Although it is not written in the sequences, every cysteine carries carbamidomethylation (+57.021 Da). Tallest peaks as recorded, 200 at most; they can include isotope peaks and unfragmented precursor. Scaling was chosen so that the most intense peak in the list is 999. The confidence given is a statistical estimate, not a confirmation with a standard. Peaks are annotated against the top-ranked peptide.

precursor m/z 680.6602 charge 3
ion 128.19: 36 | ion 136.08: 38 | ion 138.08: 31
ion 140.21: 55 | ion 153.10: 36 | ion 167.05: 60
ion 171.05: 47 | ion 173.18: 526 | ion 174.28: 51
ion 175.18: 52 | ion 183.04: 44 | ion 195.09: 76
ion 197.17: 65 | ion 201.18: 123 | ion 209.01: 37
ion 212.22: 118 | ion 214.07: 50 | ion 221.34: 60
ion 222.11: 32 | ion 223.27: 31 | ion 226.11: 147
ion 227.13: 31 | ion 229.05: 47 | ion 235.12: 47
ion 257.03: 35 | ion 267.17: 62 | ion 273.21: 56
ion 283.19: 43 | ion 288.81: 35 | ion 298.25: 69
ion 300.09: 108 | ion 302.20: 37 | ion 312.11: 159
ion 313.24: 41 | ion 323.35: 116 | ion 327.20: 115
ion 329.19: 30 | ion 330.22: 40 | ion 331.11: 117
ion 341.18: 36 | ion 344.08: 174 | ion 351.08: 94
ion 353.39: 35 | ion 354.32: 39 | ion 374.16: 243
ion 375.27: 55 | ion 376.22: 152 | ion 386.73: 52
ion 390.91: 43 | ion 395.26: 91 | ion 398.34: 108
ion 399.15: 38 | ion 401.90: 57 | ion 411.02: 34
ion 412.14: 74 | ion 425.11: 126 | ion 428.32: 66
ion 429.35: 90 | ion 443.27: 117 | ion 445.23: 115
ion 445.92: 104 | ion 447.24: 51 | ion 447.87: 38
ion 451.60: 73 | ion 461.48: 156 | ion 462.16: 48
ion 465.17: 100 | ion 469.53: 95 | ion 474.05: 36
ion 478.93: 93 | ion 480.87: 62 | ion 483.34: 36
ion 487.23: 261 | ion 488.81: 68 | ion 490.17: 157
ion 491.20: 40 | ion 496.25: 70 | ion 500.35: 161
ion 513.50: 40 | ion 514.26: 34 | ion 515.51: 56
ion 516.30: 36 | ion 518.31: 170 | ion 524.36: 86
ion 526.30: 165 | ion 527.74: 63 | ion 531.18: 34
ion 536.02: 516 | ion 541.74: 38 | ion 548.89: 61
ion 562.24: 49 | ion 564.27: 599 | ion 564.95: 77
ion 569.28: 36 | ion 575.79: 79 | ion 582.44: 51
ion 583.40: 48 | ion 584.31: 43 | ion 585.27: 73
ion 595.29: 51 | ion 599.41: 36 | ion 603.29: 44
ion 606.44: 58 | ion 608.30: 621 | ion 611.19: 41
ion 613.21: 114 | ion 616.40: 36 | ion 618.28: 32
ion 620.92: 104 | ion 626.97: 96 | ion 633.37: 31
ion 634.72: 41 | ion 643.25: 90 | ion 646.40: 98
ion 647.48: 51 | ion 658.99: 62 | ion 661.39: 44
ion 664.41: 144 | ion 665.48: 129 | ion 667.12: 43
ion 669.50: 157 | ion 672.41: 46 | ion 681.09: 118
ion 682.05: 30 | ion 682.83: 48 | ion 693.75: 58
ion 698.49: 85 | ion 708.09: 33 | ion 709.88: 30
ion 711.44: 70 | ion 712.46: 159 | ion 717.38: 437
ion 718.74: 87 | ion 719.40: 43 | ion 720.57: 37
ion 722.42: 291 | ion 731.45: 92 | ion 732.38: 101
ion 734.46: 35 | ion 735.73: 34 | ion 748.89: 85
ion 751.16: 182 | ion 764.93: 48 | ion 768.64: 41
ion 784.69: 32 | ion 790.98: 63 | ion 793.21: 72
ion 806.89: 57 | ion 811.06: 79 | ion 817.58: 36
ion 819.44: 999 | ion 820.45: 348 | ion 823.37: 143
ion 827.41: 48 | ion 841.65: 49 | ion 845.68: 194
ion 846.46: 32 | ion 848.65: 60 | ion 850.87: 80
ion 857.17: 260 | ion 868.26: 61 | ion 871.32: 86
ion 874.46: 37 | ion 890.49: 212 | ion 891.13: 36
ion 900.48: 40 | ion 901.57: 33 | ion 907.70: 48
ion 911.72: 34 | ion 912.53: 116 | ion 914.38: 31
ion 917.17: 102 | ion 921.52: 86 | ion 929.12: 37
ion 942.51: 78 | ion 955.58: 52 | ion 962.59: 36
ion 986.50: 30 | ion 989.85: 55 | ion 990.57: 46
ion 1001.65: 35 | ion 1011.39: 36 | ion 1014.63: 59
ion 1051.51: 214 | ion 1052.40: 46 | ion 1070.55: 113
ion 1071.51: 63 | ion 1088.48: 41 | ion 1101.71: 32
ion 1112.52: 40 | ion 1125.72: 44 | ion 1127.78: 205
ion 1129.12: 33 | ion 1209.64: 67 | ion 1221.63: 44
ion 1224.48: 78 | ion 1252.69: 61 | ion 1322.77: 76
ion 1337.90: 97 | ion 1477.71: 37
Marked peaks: 175.18 = y1, 374.16 = y3, 375.27 = y3 isotope, 445.23 = y4, 445.92 = y8++, 526.30 = b9++, 608.30 = y5, 643.25 = b6-NH3, 722.42 = y6, 819.44 = y7, 820.45 = y7 isotope, 823.37 = b7, 890.49 = y8, 1051.51 = b9, 1052.40 = b9 isotope, 1221.63 = b11
Candidate: YGLPNDYPMVAPNYAAQR (near certain)
Modified residues: none
Elemental formula: C92H134N24O27S
Calculated monoisotopic mass: 2038.9571 Da
Precursor error: +0.8 ppm
Bond coverage: 9 of 17
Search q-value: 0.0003
Protein match: MucR family transcriptional regulator (BK022_02285, A0A1S1PA01)
Position in protein: 109-126
Taxon: Methylorubrum extorquens
Observed mass: 2038.959 Da
Order not shown by the fragments: Y1-Y7, P8-M9, A16-Q17

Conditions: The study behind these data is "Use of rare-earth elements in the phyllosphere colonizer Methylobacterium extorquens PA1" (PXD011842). Species of origin: Methylorubrum extorquens PA1. Protease: trypsin. Mass spectrometer: Orbitrap Fusion. Fragmentation method: HCD. MS2 resolution: low (0.5 m/z tolerance).